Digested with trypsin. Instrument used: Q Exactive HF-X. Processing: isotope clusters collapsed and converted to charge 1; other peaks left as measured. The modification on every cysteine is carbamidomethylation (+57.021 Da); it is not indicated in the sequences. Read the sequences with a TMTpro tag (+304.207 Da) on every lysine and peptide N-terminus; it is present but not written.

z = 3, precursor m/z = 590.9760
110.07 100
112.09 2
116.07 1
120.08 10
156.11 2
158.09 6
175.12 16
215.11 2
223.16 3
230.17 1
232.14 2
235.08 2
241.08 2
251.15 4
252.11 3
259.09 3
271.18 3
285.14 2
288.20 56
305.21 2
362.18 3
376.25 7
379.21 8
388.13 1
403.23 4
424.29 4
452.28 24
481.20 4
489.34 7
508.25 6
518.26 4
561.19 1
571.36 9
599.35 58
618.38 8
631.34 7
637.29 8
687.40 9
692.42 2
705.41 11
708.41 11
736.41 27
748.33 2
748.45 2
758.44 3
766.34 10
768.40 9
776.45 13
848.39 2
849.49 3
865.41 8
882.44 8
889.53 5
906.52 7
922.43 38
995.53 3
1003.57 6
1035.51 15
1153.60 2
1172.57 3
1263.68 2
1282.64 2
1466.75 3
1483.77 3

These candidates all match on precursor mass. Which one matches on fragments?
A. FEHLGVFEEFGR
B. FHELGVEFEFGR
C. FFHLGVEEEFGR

Candidate C: FFHLGVEEEFGR.

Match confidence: confident
Ions assigned:
mz,ion
110.07,H immonium
599.35,b(2)
922.43,y(8)
736.41,b(3)
452.28,b(1)
175.12,y(1)
1035.51,y(9)
708.41,a(3)
766.34,y(6)
120.08,F immonium
571.36,a(2)
379.21,y(3)
637.29,y(5)
865.41,y(7)
906.52,b(5)
158.09,y(1)-NH3
508.25,y(4)
518.26,y(9)^2
424.29,a(1)
251.15,int HL
1172.57,y(10)
223.16,int HL-CO
362.18,y(3)-NH3
259.09,int EE
849.49,b(4)
305.21,cleaved tag
285.14,int FH
215.11,y(2)-NH3
1263.68,b(8)
748.33,y(6)-H2O
112.09,R-NH3 immonium
232.14,y(2)
241.08,int EE-H2O
388.13,int EEE